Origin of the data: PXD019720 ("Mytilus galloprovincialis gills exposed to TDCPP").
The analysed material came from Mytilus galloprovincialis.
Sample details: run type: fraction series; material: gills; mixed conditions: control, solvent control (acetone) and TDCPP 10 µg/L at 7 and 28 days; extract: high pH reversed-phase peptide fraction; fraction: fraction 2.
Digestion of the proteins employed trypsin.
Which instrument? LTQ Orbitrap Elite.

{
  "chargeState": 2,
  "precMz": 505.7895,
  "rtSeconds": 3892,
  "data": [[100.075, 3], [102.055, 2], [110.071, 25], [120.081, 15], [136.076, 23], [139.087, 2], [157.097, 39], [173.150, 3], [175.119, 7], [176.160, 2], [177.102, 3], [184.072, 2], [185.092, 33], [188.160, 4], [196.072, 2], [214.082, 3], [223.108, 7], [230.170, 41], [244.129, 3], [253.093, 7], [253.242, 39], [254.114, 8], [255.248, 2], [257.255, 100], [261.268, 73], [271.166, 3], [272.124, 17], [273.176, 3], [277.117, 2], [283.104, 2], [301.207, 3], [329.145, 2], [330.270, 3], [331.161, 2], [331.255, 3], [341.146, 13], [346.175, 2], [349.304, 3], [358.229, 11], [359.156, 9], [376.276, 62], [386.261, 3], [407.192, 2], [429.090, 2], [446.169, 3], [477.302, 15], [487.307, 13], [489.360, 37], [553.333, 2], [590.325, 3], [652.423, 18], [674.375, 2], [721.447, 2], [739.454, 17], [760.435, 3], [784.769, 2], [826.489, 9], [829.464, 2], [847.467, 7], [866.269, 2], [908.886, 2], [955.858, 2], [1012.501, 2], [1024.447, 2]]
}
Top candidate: GVSDIYK[TMT6plex]
How sure: 75%
Other possibilities: none found
Observed mass: 1009.564 Da
Explained peaks: 136.076 imm Y, 139.087 b2-H2O, 157.097 b2, 230.170 whole tag, 244.129 b3, 331.161 a4, 341.146 b4-H2O, 359.156 b4, 376.276 y1, 652.423 y3